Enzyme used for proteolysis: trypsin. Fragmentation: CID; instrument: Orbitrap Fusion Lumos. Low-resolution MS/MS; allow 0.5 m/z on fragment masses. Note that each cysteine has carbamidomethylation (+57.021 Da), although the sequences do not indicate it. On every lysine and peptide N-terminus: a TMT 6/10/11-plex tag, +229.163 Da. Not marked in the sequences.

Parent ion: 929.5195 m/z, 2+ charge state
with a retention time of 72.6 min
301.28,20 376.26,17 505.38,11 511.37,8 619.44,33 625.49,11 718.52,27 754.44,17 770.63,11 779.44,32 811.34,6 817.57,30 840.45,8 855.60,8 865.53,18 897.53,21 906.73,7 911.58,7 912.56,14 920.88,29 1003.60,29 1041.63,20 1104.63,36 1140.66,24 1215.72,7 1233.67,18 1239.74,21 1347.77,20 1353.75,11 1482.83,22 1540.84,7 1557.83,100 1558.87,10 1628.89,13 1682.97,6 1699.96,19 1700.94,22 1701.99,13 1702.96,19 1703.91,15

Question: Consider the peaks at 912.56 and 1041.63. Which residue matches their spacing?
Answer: A difference of 129.07 is observed; it matches glutamate (E), residue mass 129.04.

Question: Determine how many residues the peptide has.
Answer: Residues: 13.

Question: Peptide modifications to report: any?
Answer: Negative.

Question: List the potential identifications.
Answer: APLNETGEVVNEK
Conf.: 99%
Runners-up: nothing close

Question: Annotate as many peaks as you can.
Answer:
- b1, 301.28
- y1, 376.26
- y2, 505.38
- b3, 511.37
- y3, 619.44
- b4, 625.49
- y4, 718.52
- b5, 754.44
- y12-H2O²⁺, 770.63
- y12²⁺, 779.44
- y5, 817.57
- b6, 855.60
- b7, 912.56
- prec-H2O²⁺, 920.88
- y7, 1003.60
- b8, 1041.63
- y8, 1104.63
- b9, 1140.66
- y9-H2O, 1215.72
- y9, 1233.67
- b10, 1239.74
- y10, 1347.77
- b11, 1353.75
- b12, 1482.83
- y12-NH3, 1540.84
- y12, 1557.83
- y12 iso1, 1558.87

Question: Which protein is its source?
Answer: Serine/threonine-protein kinase ATR (ATR, Q13535), residues 2575 to 2587.

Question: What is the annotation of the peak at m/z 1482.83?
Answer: The peak at m/z 1482.83 is assigned to b12, which represents the first 12 residues (APLNETGEVVNE), charge 1+.